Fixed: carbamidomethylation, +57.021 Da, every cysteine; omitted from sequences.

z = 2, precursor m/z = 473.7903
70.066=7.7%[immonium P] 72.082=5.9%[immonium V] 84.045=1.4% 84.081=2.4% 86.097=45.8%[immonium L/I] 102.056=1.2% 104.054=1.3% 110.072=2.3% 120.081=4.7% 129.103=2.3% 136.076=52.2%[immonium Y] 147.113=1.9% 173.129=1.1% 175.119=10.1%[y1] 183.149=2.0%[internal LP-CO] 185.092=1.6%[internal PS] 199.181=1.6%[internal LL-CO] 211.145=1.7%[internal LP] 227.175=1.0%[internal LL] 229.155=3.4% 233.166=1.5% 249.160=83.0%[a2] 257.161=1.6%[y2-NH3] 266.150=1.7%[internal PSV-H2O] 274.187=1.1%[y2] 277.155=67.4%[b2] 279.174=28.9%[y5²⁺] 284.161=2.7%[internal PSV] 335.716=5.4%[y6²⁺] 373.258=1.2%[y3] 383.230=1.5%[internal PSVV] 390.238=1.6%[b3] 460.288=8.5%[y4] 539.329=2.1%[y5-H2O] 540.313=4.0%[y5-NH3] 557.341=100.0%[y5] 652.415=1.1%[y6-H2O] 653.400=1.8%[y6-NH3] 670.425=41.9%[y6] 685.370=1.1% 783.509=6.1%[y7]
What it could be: {"YLLPSVVR": "secure"}
Modified residues: none | Intensity explained: 95% | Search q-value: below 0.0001 | Order not fixed by the main ion series: none

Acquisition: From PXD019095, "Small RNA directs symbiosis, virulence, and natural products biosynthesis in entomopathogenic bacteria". The sample comes from Photorhabdus laumondii. Enzyme used for proteolysis: trypsin. Mass spectrometer used: Q Exactive.